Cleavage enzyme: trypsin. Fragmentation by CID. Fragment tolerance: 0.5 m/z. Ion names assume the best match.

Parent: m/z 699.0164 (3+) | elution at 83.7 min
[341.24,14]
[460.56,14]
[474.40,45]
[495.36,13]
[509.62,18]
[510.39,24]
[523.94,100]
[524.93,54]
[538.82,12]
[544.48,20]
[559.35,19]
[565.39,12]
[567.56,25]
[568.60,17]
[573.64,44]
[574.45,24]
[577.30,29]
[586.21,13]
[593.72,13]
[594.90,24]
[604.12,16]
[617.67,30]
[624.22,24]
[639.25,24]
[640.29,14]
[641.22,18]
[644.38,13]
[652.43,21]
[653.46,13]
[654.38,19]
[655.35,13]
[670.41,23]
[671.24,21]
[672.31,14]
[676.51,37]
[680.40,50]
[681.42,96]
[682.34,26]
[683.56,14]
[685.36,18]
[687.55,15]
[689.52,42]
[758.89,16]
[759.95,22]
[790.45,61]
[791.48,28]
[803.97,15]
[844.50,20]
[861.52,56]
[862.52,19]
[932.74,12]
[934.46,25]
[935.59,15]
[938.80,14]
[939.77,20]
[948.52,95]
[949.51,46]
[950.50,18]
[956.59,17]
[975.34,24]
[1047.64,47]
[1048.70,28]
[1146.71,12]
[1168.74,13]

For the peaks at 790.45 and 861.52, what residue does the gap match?
That is a gap of 71.07, so it matches alanine (A) (residue mass 71.04).

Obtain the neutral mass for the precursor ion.
It is 2094.027 Da, since (m/z − 1.00728) × 3 gives that value.

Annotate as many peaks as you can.
m/z 577.30: y5
m/z 676.51: y6 +V
m/z 790.45: y7 +N
m/z 861.52: y8 +A
m/z 948.52: y9 +S
m/z 1047.64: y10 +V
m/z 1146.71: y11 +V
m/z 759.95: b14 2+
m/z 939.77: b17 2+ +DDE
m/z 975.34: b18 2+ +A
m/z 559.35: y5-H2O
m/z 844.50: y8-NH3
m/z 617.67: y17 3+ or b11 2+
m/z 791.48: y7 isotope
m/z 862.52: y8 isotope

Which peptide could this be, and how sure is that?
MNKYELAVVVSANVDDEAK, probability 0.99

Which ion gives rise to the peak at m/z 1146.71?
The peak at m/z 1146.71 is the ion y11, which here means the last 11 residues (VVSANVDDEAK), charge 1+.